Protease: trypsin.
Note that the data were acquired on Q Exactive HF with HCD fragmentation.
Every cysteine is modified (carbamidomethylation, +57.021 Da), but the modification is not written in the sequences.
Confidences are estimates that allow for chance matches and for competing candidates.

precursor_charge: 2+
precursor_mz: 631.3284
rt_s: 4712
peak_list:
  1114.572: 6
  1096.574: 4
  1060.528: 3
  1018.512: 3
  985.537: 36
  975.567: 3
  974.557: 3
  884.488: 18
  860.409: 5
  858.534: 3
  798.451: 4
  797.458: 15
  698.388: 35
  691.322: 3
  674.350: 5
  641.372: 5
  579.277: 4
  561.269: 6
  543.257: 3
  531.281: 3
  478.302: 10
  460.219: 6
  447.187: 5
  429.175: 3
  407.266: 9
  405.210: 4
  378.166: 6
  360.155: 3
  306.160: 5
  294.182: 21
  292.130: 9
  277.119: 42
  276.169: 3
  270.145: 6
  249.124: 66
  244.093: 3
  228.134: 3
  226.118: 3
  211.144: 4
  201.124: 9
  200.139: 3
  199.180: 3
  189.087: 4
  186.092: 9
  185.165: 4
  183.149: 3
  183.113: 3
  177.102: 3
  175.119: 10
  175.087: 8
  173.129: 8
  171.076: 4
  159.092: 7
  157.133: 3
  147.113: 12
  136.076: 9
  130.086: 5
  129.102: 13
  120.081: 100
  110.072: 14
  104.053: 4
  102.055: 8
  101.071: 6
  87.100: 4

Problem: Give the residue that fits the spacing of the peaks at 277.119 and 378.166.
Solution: A residue mass of 101.048, that of threonine (T), matches the observed gap of 101.047.

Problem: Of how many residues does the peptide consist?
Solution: 11 residues in total.

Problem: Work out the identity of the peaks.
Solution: 147.113 -> y1, 294.182 -> y2, 407.266 -> y3, 478.302 -> y4, 641.372 -> y5, 698.388 -> y6, 797.458 -> y7, 884.488 -> y8, 985.537 -> y9, 1114.572 -> y10, 277.119 -> b2, 378.166 -> b3, 129.102 -> y1-H2O, 130.086 -> y1-NH3, 276.169 -> y2-H2O, 1096.574 -> y10-H2O, 360.155 -> b3-H2O, 447.187 -> b4-H2O, 249.124 -> a2, 171.076 -> internal TS-H2O, 189.087 -> internal TS, 292.130 -> internal GYA, 102.055 -> Imm-E, 120.081 -> Imm-F, 136.076 -> Imm-Y

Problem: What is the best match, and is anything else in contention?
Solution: {"FETSVGYAIFK": "99%"}

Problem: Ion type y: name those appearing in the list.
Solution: y1, y2, y3, y4, y5, y6, y7, y8, y9 and y10.

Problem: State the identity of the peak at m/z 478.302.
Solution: The ion y4 gives the peak at m/z 478.302; it corresponds to the last 4 residues (AIFK), charge 1+.

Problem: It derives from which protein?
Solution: Nucleolar protein 58 (NOP58, Q9Y2X3), residues 5 to 15.

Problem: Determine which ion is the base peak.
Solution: For m/z 120.081, the assignment is Imm-F: the immonium ion of phenylalanine.